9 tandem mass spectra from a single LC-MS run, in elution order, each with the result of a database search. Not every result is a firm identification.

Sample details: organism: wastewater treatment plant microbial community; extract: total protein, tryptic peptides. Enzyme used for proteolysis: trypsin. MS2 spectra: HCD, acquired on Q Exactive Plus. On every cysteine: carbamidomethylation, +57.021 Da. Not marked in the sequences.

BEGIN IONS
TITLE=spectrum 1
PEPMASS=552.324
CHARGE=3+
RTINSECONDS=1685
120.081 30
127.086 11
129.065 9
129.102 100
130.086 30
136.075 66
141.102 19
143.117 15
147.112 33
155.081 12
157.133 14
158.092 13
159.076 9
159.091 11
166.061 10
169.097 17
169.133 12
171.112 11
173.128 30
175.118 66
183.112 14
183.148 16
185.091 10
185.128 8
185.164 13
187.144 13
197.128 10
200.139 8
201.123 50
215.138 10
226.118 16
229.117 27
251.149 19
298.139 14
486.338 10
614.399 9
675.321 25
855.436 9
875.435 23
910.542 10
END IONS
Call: KYDKPIPAQQVIVR (prob. 0.90)
Mods: none | Backbone bonds with an ion: 4 of 13 | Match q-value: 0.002
Marked peaks:
- 136.075: imm(Y)
- 158.092: y1-NH3+
- 175.118: y1+
- 486.338: y4+
- 614.399: y5+
- 910.542: y8+

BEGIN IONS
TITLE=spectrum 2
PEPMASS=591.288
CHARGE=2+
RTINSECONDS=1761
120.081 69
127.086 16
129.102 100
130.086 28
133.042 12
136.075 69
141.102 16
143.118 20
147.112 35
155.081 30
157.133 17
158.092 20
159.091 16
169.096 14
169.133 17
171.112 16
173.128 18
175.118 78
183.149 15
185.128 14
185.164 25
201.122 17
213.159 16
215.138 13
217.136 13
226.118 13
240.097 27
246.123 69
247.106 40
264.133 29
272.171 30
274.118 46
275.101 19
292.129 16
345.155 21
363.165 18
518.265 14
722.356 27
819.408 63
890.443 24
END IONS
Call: QYAPGFNASAR (prob. 0.99)
Mods: none | Backbone bonds with an ion: 5 of 10 | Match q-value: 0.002
Marked peaks:
- 120.081: imm(F)
- 127.086: int. PG-CO
- 136.075: imm(Y)
- 141.102: int. AP-CO
- 155.081: int. PG
- 158.092: y1-NH3+
- 169.096: int. AP
- 175.118: y1+
- 226.118: int. APG
- 264.133: a2+
- 274.118: b2-H2O+
- 275.101: b2-NH3+
- 292.129: b2+
- 345.155: b3-H2O+
- 363.165: b3+
- 518.265: y5+
- 722.356: y7+
- 819.408: y8+
- 890.443: y9+

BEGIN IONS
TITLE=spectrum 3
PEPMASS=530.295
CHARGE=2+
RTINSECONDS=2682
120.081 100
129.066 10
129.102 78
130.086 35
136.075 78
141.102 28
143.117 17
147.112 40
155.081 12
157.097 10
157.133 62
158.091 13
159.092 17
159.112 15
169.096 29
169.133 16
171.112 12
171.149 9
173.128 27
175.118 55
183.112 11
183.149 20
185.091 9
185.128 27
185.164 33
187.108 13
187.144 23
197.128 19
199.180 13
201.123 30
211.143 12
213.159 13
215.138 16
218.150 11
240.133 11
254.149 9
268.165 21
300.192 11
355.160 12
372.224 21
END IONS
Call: ALQLFDGPAK (prob. 0.45) / AIQLFDGPAK (prob. 0.45)
Marked peaks, taking the likeliest candidate:
- 120.081: imm(F)
- 129.102: y1-H2O+
- 130.086: y1-NH3+
- 147.112: y1+
- 157.133: a2+
- 185.128: b2+
- 201.123: y2-NH3+
- 218.150: y2+
- 372.224: y4+

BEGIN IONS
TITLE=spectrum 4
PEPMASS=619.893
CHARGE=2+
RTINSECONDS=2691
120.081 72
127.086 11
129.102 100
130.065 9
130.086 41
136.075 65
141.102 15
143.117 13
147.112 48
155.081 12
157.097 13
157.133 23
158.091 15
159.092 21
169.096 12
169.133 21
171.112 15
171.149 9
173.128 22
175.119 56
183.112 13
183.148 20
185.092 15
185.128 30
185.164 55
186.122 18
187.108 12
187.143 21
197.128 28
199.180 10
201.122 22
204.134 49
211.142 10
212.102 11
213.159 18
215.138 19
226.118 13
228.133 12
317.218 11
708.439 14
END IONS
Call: RVIEPIITLGK (prob. 0.90)
Mods: none | Backbone bonds with an ion: 4 of 10 | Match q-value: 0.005
Marked peaks:
- 129.102: y1-H2O+
- 130.086: y1-NH3+
- 147.112: y1+
- 186.122: y2-H2O+
- 187.108: y2-NH3+
- 204.134: y2+
- 317.218: y3+
- 708.439: b6+

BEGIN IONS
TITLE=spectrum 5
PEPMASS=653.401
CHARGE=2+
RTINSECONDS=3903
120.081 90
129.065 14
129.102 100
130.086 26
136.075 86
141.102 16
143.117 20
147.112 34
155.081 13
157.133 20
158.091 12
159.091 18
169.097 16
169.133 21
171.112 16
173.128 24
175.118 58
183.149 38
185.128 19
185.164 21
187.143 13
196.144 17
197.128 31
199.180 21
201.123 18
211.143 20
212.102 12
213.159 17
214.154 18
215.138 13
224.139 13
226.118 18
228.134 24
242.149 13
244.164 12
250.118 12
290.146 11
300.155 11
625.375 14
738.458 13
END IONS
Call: QLLNVLHVITR (prob. 0.90)
Mods: none | Backbone bonds with an ion: 4 of 10 | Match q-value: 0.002
Marked peaks:
- 158.091: y1-NH3+
- 175.118: y1+
- 214.154: a2+
- 224.139: b2-H2O+
- 242.149: b2+
- 625.375: y5+
- 738.458: y6+

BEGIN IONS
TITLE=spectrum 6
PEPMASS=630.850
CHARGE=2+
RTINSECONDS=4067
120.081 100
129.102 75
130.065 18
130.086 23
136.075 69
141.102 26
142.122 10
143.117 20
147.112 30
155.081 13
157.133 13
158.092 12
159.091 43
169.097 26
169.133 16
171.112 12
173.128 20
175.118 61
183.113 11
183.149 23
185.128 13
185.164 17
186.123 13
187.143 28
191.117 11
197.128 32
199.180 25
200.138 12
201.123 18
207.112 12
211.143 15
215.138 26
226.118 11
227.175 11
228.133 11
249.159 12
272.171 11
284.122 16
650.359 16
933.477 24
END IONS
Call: LTIPADLAYGAR (prob. 0.90)
Mods: none | Backbone bonds with an ion: 4 of 11 | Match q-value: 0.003
Marked peaks:
- 136.075: imm(Y)
- 158.092: y1-NH3+
- 175.118: y1+
- 187.143: a2+
- 197.128: b2-H2O+
- 215.138: b2+
- 284.122: int. PAD
- 650.359: y6+
- 933.477: y9+

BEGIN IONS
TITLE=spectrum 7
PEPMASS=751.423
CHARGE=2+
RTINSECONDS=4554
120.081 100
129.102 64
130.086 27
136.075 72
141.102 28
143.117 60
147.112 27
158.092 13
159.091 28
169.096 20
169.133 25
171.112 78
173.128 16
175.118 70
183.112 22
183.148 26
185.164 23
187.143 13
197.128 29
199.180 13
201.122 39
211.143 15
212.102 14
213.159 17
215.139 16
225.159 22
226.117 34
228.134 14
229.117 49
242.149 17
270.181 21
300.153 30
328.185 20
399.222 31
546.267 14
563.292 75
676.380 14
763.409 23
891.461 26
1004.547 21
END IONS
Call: IAVDVIQSIPQYR (prob. 0.98)
Mods: none | Backbone bonds with an ion: 7 of 12 | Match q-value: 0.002
Marked peaks:
- 136.075: imm(Y)
- 158.092: y1-NH3+
- 175.118: y1+
- 328.185: int. DVI
- 399.222: b4+
- 546.267: y4-NH3+
- 563.292: y4+
- 676.380: y5+
- 763.409: y6+
- 891.461: y7+
- 1004.547: y8+

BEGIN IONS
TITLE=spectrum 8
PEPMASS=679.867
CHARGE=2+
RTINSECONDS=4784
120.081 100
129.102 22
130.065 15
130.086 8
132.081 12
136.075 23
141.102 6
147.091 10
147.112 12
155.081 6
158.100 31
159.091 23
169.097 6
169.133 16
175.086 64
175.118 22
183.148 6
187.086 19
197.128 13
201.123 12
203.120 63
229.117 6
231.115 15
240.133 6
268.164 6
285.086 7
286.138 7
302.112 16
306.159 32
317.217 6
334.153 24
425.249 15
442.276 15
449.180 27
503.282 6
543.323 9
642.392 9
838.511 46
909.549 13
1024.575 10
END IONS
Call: MVEGVNLLADAVK (prob. 0.45) / MVEGVNILADAVK (prob. 0.45)
Marked peaks, taking the likeliest candidate:
- 129.102: y1-H2O+
- 130.086: y1-NH3+
- 147.112: y1+
- 203.120: a2+
- 231.115: b2+
- 317.217: y3+
- 503.282: y5+

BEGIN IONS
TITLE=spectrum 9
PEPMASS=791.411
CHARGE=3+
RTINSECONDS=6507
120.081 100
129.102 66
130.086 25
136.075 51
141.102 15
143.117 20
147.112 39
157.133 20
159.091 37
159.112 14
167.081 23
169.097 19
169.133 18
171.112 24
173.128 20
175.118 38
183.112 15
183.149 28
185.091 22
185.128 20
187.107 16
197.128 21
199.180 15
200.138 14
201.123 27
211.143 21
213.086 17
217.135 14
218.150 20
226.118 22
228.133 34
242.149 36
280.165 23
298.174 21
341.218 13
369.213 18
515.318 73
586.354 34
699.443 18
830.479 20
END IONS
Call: DKEEMEALQLGAVQMLAPSLAK (prob. 0.90)
Mods: none | Backbone bonds with an ion: 6 of 21 | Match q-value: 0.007
Marked peaks:
- 129.102: y1-H2O+
- 130.086: y1-NH3+
- 147.112: y1+
- 200.138: y2-H2O+
- 201.123: y2-NH3+
- 218.150: y2+
- 226.118: b2-H2O+
- 228.133: int. GAV
- 242.149: int. LGA
- 280.165: int. PSL-H2O
- 298.174: int. PSL
- 341.218: y7-H2O++
- 369.213: int. LAPS
- 515.318: y5+
- 586.354: y6+
- 699.443: y7+
- 830.479: y8+